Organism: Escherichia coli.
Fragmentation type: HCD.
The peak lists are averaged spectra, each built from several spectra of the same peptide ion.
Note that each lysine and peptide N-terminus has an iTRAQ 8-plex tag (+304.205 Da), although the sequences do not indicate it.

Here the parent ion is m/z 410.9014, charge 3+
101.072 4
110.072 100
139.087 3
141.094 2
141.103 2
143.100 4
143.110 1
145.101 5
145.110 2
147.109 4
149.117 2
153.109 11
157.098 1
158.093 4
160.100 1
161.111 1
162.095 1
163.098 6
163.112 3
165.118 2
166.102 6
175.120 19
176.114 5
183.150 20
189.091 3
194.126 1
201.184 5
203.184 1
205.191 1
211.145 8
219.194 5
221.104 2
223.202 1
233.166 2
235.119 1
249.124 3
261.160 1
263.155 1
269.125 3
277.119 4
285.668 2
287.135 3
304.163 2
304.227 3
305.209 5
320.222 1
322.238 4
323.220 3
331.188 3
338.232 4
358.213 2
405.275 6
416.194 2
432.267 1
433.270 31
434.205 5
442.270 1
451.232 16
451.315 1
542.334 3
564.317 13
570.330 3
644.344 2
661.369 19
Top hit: QHPIFER [99%]
Chemical formula: C49[13C]7H87N16[15N]O14
Monoisotopic mass: 1229.6824 Da
Annotation: {"Imm-Q": 101.072, "Imm-H": 110.072, "y1-NH3": 158.093, "y1": 175.120, "PI-CO internal": 183.150, "PI internal": 211.145, "IF-CO internal": 233.166, "HP internal": 235.119, "FE-CO internal": 249.124, "IF internal": 261.160, "FE internal": 277.119, "b2++": 285.668, "y2-NH3": 287.135, "y2": 304.163, "tag ion": 305.209, "y5++": 331.188, "PIF internal": 358.213, "a1": 405.275, "b1": 433.270, "y3-NH3": 434.205, "y3": 451.232, "a2": 542.334, "y4": 564.317, "b2": 570.330, "y5-NH3": 644.344, "y5": 661.369}